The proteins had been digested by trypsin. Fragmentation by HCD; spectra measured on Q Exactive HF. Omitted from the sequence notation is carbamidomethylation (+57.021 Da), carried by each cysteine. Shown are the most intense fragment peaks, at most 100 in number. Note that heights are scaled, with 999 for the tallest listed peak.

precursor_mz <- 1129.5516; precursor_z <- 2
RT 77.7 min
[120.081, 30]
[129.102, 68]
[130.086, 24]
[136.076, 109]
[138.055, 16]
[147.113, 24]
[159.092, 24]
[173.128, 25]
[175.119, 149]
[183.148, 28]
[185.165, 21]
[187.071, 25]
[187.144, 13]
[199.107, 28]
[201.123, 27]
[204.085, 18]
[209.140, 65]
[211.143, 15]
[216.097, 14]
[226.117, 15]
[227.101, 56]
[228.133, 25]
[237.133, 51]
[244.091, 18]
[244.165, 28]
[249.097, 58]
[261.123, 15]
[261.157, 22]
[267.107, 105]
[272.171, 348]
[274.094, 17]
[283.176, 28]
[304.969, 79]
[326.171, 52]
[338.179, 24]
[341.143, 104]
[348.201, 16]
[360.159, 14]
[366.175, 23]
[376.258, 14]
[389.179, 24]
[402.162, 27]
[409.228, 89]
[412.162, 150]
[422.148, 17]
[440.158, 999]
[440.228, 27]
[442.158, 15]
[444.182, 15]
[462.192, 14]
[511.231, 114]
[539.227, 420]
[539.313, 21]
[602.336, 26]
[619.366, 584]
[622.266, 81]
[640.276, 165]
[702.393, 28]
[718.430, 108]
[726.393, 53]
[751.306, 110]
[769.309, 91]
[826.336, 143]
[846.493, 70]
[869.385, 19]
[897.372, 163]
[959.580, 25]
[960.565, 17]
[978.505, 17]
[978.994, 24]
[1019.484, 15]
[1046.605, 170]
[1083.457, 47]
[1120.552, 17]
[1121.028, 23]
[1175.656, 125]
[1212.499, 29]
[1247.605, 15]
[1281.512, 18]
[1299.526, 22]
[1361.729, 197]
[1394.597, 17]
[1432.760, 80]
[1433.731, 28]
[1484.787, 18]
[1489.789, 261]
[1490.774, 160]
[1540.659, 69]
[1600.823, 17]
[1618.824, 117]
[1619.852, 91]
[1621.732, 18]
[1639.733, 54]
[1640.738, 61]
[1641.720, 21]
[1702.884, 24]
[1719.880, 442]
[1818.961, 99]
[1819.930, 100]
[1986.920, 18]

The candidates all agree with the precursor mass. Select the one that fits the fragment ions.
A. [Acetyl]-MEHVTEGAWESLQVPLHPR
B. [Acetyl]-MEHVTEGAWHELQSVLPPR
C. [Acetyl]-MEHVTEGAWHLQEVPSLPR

Chosen: A ([Acetyl]-MEHVTEGAWESLQVPLHPR). Matched b and y ions: 28 for A, 18 for B and 18 for C.

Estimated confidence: very high
Interpreted peaks: immonium W (159.09), int. VT-CO (173.13), y(1) (175.12), int. PL-CO (183.15), int. EG (187.07), int. VT (201.12), int. HV-CO (209.14), int. PL (211.14), int. QV (228.13), int. HV (237.13), int. EH-H2O (249.10), int. EH (267.11), y(2) (272.17), int. HVT (338.18), int. PLH (348.20), int. EHV (366.18), y(3) (409.23), a(3) (412.16), b(3)-H2O (422.15), b(3) (440.16), a(4) (511.23), b(4) (539.23), y(5)-NH3 (602.34), y(5) (619.37), b(5)-H2O (622.27), b(5) (640.28), y(6) (718.43), b(6)-H2O (751.31), b(6) (769.31), b(7) (826.34), y(7) (846.49), a(8) (869.39), b(8) (897.37), y(8) (959.58), y(17)^2 (978.51), y(9) (1046.61), b(9) (1083.46), parent-H2O^2 (1120.55), parent-NH3^2 (1121.03), y(10) (1175.66), b(10) (1212.50), b(11)-H2O (1281.51), b(11) (1299.53), y(11) (1361.73), b(12)-H2O (1394.60), y(12) (1432.76), y(13) (1489.79), b(13) (1540.66), y(14)-H2O (1600.82), y(14) (1618.82), b(14)-H2O (1621.73), b(14) (1639.73), b(14) 13C (1640.74), y(15) (1719.88), y(16) (1818.96), b(17) (1986.92)